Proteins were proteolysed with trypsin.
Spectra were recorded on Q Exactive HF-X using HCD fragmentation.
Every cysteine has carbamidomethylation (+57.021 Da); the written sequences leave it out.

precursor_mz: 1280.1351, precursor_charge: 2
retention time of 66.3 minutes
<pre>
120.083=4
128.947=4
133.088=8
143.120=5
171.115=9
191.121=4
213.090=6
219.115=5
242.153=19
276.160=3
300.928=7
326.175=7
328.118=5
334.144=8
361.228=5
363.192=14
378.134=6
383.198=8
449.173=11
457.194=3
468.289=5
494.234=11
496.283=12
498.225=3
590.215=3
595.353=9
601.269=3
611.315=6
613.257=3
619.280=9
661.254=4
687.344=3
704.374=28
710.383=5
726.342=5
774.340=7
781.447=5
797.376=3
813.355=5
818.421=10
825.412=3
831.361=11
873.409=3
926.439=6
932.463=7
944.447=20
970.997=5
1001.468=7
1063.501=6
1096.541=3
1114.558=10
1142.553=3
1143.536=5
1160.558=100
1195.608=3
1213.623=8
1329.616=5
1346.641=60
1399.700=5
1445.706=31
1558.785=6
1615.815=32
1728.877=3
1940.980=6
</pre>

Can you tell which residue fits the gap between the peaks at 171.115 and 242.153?
The gap comes to 71.038. The residue that fits is alanine (A), residue mass 71.037.

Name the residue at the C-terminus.
K, lysine.

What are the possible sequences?
1) GIAFDDPDIGIVWPMNNPIMSEK [very high, 99%]

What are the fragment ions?
m/z 120.083: imm F
m/z 143.120: a2
m/z 171.115: b2
m/z 191.121: AF-28 internal
m/z 213.090: DP internal
m/z 219.115: AF internal
m/z 242.153: b3
m/z 276.160: y2
m/z 326.175: PDI internal
m/z 328.118: DDP internal
m/z 334.144: AFD internal
m/z 363.192: y3
m/z 378.134: FDD internal
m/z 383.198: PDIG internal
m/z 449.173: AFDD internal
m/z 457.194: PMNN internal
m/z 494.234: y4
m/z 496.283: PDIGI internal
m/z 595.353: PDIGIV internal
m/z 601.269: b6-18
m/z 619.280: b6
m/z 687.344: y6-17
m/z 704.374: y6
m/z 813.355: b8-18
m/z 818.421: y7
m/z 831.361: b8
m/z 926.439: b9-18
m/z 932.463: y8
m/z 944.447: b9
m/z 970.997: y17^2+
m/z 1001.468: b10
m/z 1063.501: y9
m/z 1096.541: b11-18
m/z 1114.558: b11
m/z 1142.553: y10-18
m/z 1143.536: y10-17
m/z 1160.558: y10
m/z 1195.608: b12-18
m/z 1213.623: b12
m/z 1329.616: y11-17
m/z 1346.641: y11
m/z 1399.700: b13
m/z 1445.706: y12
m/z 1558.785: y13
m/z 1615.815: y14
m/z 1940.980: y17

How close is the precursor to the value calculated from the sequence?
The m/z calculates to 1280.1165, so the error is +14.5 ppm.